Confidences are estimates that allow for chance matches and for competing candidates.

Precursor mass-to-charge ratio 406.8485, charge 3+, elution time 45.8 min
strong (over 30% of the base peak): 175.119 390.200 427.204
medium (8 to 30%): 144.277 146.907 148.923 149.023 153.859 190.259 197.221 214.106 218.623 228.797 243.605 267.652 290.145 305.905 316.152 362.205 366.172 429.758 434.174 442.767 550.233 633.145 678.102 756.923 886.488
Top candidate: (+229.16)-C(+57.02)C(+57.02)NQHDR - 95%
Modifications: a TMT 6/10/11-plex tag on the N-terminus, carbamidomethylation on C1 and carbamidomethylation on C2
Formula: C43[13C]4H76N17[15N]O16S2
Calculated monoisotopic mass: 1217.5233 Da
Explained intensity: 50%
Cleavages seen: 5 of 6
Taxon: Homo sapiens
Ions assigned:
| m/z | ion |
|---|---|
| 175.119 | y(1) |
| 390.200 | b(1) |
| 427.204 | y(3) |
| 214.106 | y(3)++ |
| 362.205 | a(1) |
| 550.233 | b(2) |
| 290.145 | y(2) |

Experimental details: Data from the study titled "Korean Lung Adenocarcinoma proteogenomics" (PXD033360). Origin (species): Homo sapiens. Recorded for this sample: material: lung tissue; clinical group: never-smoker lung adenocarcinoma without EGFR or ALK alteration; extract: tryptic peptides, high-pH reversed-phase fraction, global proteome; fraction: 11. The proteins underwent trypsin digestion. Measured on Q Exactive (HCD).